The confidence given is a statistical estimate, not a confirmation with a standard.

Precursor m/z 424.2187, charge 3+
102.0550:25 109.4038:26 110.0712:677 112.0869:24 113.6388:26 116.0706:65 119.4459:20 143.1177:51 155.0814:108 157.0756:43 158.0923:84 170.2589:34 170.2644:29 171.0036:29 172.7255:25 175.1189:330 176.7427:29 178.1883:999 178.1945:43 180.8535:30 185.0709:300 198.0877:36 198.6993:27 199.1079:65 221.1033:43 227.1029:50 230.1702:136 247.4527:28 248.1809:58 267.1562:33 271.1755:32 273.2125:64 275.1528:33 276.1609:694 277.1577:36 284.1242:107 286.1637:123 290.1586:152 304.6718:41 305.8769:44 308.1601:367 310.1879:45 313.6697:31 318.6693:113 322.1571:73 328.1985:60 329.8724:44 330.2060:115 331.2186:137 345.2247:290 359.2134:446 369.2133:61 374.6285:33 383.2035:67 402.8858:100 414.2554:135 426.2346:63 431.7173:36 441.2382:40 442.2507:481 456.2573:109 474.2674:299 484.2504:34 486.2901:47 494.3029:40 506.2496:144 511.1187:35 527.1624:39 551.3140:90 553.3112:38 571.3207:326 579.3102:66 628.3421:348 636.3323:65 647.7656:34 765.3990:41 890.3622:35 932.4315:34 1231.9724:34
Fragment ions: 175.1189 (y1+); 345.2247 (y3+); 474.2674 (y4+); 571.3207 (y5+); 286.1637 (y5++); 628.3421 (y6+); 765.3990 (y7+); 383.2035 (y7++); 359.2134 (b1+); 506.2496 (b2+); 322.1571 (b3++); 158.0923 (y1-NH3+); 271.1755 (y2-NH3+); 328.1985 (y3-NH3+); 456.2573 (y4-H2O+); 553.3112 (y5-H2O+); 277.1577 (y5-H2O++); 442.2507 (b2-CH4SO+); 579.3102 (b3-CH4SO+); 636.3323 (b4-CH4SO+); 331.2186 (a1+); 402.8858 (p-CH4SO+++); 284.1242 (int GPE); 102.0550 (E immonium); 110.0712 (H immonium); 112.0869 (R-NH3 immonium); 230.1702 (cleaved tag)
What it could be:
#1 [TMT6plex]-EM[Oxidation]HGPEGLR (confidence 99%)
Mass error: +0.3 ppm
Backbone bonds with an ion: 7 of 8
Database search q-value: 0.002
Protein match: Alpha-2-macroglobulin (A2M, P01023)
Position in protein: 696-704
Order not shown by the fragments: G7-L8

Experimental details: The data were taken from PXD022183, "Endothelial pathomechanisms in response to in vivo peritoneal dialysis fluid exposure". The sample derives from Homo sapiens. Digested with trypsin. Spectra from Q Exactive, fragmentation method HCD.